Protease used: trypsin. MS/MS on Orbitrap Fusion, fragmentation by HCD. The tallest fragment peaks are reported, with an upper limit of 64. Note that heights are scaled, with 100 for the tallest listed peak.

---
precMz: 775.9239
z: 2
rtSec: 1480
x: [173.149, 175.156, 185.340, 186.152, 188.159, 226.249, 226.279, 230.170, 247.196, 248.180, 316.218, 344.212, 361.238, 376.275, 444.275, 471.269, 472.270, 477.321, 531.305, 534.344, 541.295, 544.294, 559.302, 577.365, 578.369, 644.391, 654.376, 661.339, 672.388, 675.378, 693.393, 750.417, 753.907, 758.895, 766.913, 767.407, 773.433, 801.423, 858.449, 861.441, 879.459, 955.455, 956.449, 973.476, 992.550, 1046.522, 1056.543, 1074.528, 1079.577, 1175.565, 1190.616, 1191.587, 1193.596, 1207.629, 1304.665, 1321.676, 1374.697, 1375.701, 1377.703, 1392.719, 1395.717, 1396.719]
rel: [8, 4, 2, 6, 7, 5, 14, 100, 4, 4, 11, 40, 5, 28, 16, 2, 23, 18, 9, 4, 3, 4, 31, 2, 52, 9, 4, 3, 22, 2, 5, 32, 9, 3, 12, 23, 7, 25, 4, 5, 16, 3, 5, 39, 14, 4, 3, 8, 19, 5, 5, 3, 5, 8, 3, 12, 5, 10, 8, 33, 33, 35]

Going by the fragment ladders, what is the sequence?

The uncharged mass of the precursor at m/z 775.9239 (2+) is 1549.833 Da.

y ions read from the C-terminal end; the starting point is water plus a proton (19.018):
y1 376.275: +357.257 = K(+229.16)
y2 477.321: +101.046 = T
y3 578.369: +101.048 = T
y4 693.393: +115.024 = D
y5 750.417: +57.024 = G
y6 879.459: +129.042 = E
y7 992.550: +113.091 = L/I
y8 1079.577: +87.027 = S
y9 1207.629: +128.052 = Q
Remainder from the last y ion to MH+: 343.21 = N with the terminal +229.16

b series, N-terminal end first, starting from the mass of a proton (1.007):
b1 344.212: +343.205 = N with the terminal +229.16
b2 472.270: +128.058 = Q
b3 559.302: +87.032 = S
b4 672.388: +113.086 = L/I
b5 801.423: +129.035 = E
b6 858.449: +57.026 = G
b7 973.476: +115.027 = D
b8 1074.528: +101.052 = T
b9 1175.565: +101.037 = T
Mass difference, last b ion to MH+ minus H2O: 357.26 = K(+229.16)

matched_peptide = [TMT6plex]-NQSLEGDTTK[TMT6plex]; calculated_mass = 1549.835 Da. The masses do not tell L from I, so that choice is not read from the ladders.

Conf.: 99%
Ion assignments:
cleaved tag: 230.170
y(3): 578.369
b(1): 344.212
b(7): 973.476
y(5): 750.417
b(3): 559.302
y(1): 376.275
b(5): 801.423
b(2): 472.270
p-NH3²⁺: 767.407
b(4): 672.388
y(8): 1079.577
y(2): 477.321
y(6): 879.459
a(2): 444.275
y(7): 992.550
p-H2O²⁺: 766.913
a(1): 316.218
a(3): 531.305
a(4): 644.391
y(9): 1207.629
b(8): 1074.528
a(5): 773.433
y(9)-NH3: 1190.616
y(4): 693.393
b(9): 1175.565
b(7)-NH3: 956.449
y(6)-H2O: 861.441
b(4)-H2O: 654.376
b(6): 858.449
a(8): 1046.522
b(3)-H2O: 541.295